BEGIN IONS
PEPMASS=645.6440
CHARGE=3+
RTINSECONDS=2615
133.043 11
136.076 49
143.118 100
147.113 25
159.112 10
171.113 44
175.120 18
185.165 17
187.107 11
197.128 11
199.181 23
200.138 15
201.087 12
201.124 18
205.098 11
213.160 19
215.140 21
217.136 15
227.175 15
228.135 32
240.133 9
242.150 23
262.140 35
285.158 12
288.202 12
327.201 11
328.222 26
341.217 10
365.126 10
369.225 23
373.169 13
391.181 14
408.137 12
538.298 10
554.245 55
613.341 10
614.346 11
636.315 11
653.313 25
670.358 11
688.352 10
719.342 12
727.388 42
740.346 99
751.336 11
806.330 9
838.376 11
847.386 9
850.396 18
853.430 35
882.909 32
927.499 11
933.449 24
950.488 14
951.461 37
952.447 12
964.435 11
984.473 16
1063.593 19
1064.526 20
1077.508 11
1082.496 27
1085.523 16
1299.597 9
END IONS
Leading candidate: GLAEAGHDVTMISVYEDK (99%)
Mods: none | Molecular formula: C83H131N21O30S | Mass error: +0.5 ppm | Matched intensity: 60% | Backbone bonds with an ion: 13 of 17 | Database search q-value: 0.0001 | Protein match: UDP-glucuronosyltransferase (PSYICH_LOCUS963, A0A9P0G785) | Measured neutral mass: 1933.910 Da | Residues whose order the peaks leave open: G1-L2, E4-H7
Peaks accounted for:
mz,ion
136.076,immonium Y
143.118,a2
147.113,y1
159.112,int(SV-CO)
171.113,b2
187.107,int(SV)
201.087,int(AE)
201.124,int(VT)
242.150,b3
262.140,y2
373.169,y3-H2O
391.181,y3
408.137,int(YED)
554.245,y4
636.315,b7
653.313,y5
740.346,y6
751.336,b8
838.376,y15-H2O 2+
847.386,y15 2+
850.396,b9
853.430,y7
882.909,y16 2+
933.449,b10-H2O
951.461,b10
984.473,y8
1082.496,b11
1085.523,y9
1299.597,y11

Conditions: This sample is of Psylliodes chrysocephalus origin. Recorded for this sample: material: whole body, adult females (pool of 4). The peptides result from digestion with trypsin. Fragmentation by HCD; spectra measured on Q Exactive.